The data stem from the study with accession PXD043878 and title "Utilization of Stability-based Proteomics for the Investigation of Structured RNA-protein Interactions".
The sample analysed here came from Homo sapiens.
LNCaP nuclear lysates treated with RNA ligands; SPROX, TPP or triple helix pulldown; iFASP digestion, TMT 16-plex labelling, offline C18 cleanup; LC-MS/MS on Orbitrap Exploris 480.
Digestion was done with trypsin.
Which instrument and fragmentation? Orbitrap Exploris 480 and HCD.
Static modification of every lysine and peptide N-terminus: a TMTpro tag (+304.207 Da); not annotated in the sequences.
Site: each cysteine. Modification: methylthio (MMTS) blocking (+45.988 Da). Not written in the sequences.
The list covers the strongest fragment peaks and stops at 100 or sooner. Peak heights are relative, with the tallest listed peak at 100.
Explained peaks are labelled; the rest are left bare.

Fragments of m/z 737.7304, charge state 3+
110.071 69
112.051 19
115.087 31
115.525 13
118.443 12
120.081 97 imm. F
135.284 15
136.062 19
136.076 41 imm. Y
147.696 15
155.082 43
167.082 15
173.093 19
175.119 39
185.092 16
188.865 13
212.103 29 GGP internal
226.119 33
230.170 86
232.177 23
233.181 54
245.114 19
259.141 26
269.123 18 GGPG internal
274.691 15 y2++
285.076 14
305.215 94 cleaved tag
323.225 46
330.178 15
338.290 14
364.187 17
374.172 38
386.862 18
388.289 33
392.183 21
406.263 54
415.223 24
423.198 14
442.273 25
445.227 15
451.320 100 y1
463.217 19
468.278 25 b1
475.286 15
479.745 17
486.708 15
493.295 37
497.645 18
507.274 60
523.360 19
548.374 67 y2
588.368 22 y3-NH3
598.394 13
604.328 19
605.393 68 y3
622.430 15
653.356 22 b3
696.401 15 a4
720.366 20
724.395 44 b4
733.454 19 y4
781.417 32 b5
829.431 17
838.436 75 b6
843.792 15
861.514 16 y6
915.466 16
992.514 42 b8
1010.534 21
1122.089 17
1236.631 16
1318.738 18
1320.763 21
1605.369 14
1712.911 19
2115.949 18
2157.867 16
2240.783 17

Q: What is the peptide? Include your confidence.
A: YQGAGGPGPGGFGAQGPK
Match confidence: 0.99